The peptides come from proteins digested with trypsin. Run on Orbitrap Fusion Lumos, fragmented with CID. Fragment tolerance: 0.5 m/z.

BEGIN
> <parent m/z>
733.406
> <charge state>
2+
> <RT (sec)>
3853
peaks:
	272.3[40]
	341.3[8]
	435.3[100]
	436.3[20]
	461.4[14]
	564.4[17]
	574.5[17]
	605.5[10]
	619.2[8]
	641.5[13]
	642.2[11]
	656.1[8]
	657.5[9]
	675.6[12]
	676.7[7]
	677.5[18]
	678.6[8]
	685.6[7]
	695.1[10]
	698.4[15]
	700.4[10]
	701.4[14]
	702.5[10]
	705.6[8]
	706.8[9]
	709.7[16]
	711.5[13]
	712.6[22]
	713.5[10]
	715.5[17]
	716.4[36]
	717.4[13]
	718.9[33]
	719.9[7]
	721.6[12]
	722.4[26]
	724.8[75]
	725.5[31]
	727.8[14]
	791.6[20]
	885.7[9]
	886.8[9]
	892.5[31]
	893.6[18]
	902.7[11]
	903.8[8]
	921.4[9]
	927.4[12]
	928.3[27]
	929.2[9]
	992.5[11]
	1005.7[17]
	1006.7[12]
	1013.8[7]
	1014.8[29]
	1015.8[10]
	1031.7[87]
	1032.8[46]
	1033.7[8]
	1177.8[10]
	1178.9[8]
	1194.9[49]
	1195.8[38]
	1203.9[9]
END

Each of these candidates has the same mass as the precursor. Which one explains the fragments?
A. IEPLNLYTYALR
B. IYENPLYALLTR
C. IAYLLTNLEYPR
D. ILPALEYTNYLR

Choice C, IAYLLTNLEYPR. Matches among the b and y ions: 3 for A, 2 for B, 15 for C and 3 for D.

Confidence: firm, 99%
Explained peaks: {"272.3": "y2", "435.3": "y3", "436.3": "y3 isotope", "461.4": "b4", "564.4": "y4", "574.5": "b5", "641.5": "y10++", "657.5": "b6-H2O", "675.6": "b6", "677.5": "y5", "678.6": "y5 isotope", "724.8": "parent-H2O++", "791.6": "y6", "885.7": "b8-NH3", "892.5": "y7", "893.6": "y7 isotope", "902.7": "b8", "903.8": "b8 isotope", "1005.7": "y8", "1006.7": "y8 isotope", "1013.8": "b9-H2O", "1031.7": "b9", "1032.8": "b9 isotope", "1194.9": "b10", "1195.8": "b10 isotope"}